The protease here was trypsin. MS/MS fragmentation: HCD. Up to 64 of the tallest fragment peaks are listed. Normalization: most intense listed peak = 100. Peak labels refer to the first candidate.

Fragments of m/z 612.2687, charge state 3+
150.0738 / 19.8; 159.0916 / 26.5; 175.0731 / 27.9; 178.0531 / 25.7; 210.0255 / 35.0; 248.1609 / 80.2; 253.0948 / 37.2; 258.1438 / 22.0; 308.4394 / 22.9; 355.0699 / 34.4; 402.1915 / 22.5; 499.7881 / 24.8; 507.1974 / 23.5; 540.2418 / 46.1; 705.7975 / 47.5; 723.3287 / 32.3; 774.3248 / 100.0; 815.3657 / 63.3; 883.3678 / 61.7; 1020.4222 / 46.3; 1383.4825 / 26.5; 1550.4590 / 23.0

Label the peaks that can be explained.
{"175.0731": "b(2)", "248.1609": "y(2)", "253.0948": "int HD", "540.2418": "b(5)", "705.7975": "y(11)^2", "723.3287": "y(6)", "774.3248": "y(12)^2", "815.3657": "b(7)", "883.3678": "y(7)", "1020.4222": "y(8)"}

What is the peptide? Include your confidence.
SSIHDFQHC[+57.0215]MNTETK
Match confidence: confident
Alternatives: none

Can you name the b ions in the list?
b2, b5 and b7.

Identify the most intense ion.
You are looking at y(12)^2 at m/z 774.3248, which corresponds to the last 12 residues (HDFQHCMNTETK), charge 2+.

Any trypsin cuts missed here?
It has none.

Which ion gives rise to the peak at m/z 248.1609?
The identity of the m/z 248.1609 peak is y(2): the last 2 residues (TK), charge 1+.